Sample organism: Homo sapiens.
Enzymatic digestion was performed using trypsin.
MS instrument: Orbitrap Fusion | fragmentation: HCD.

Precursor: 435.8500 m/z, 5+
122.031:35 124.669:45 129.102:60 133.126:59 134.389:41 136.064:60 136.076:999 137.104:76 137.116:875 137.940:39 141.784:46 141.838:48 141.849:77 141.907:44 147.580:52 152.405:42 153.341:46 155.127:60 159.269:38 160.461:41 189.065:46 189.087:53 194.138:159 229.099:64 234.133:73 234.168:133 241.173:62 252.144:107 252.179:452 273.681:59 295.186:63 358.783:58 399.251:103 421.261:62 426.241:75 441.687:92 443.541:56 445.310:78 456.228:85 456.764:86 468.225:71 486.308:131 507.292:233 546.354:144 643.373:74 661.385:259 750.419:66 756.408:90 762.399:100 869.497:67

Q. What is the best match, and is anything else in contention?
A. K(+8.01)TGK(+8.01)PMINLYTDK(+8.01)DTGK(+8.01)PK(+8.01) (confidence 0.99)

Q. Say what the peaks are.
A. 136.076 = Y immonium; 137.116 = y1-H2O; 155.127 = y1; 194.138 = int. GK(+8.01); 229.099 = int. PM; 234.168 = y2-H2O; 252.144 = int. DK(+8.01); 252.179 = y2; 273.681 = y5++; 295.186 = b3; 399.251 = y7++; 445.310 = y4; 456.228 = int. PMIN; 456.764 = y8++; 507.292 = y9++; 546.354 = y5; 643.373 = y6-H2O; 661.385 = y6; 750.419 = y13-NH3++; 869.497 = b8-NH3